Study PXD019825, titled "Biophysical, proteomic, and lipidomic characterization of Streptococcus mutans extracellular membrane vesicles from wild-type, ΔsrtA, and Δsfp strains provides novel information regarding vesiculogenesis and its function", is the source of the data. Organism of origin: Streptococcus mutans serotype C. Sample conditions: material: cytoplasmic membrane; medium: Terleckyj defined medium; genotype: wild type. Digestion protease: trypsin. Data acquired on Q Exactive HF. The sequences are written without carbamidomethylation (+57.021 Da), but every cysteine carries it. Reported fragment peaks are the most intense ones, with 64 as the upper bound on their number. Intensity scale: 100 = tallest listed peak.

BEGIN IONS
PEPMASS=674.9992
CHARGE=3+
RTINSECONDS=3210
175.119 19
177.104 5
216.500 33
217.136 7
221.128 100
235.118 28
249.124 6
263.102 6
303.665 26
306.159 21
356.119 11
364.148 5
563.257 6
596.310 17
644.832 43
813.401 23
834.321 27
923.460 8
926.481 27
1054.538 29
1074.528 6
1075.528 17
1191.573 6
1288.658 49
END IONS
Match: TFDNGSIPHQIHLQEMR
Certainty: 0.99
Elemental formula: C87H135N27O27S
Theoretical neutral mass: 2021.9741 Da
Precursor mass error: +0.8 ppm
Explained intensity: 72%
Bonds covered: 10 of 16
Protein match: CRISPR-associated endonuclease Cas9 (cas9, Q8DTE3)
Position in protein: 404-420
Organism: Streptococcus mutans
Order not fixed by the main ion series: T1-F2, N4-I7, H12-L13, Q14-E15
Peak assignments: 175.119 (y1) | 221.128 (a2) | 235.118 (internal-PH) | 249.124 (b2) | 263.102 (internal-FD) | 306.159 (y2) | 364.148 (b3) | 563.257 (y4) | 596.310 (y9++) | 644.832 (y10++) | 813.401 (y6) | 926.481 (y7) | 1054.538 (y8) | 1288.658 (y10)